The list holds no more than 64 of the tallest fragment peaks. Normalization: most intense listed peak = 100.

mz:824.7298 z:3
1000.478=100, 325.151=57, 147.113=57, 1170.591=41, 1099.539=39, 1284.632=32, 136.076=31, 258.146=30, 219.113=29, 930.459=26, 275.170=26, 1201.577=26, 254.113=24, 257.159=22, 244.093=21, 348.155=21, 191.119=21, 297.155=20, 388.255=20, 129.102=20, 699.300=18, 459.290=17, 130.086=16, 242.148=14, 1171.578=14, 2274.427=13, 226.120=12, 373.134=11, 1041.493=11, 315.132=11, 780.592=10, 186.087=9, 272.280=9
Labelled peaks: 129.10 [y1-H2O]; 130.09 [y1-NH3]; 136.08 [imm. Y]; 147.11 [y1]; 186.09 [int. AN]; 226.12 [a3]; 242.15 [int. LQ]; 244.09 [int. NE]; 254.11 [b3]; 257.16 [y2-H2O]; 258.15 [y2-NH3]; 275.17 [y2]; 297.16 [a4]; 325.15 [b4]; 373.13 [int. NEE]; 388.26 [y3]; 459.29 [y4]; 930.46 [y8]; 1000.48 [b9]; 1041.49 [y9-H2O]; 1099.54 [b10]; 1170.59 [b11]; 1284.63 [b12]
Sequence: [Gln->pyro-Glu]-QAAAYIRNEVANEENNQDALQK, near certain
Calculated mass: 2471.1677 Da
Precursor error: -0.0 ppm
Share of listed intensity explained: 79%
Backbone bonds with an ion: 11 of 21
From protein: Large ribosomal subunit protein bL17 (rplQ, P20277)

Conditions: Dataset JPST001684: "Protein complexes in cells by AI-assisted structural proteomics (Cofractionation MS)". The sample was prepared from Bacillus subtilis subsp. subtilis str. 168. Recorded for this sample: strain: 168. Digestion was done with trypsin. The mass spectrometer used for acquisition was Q Exactive.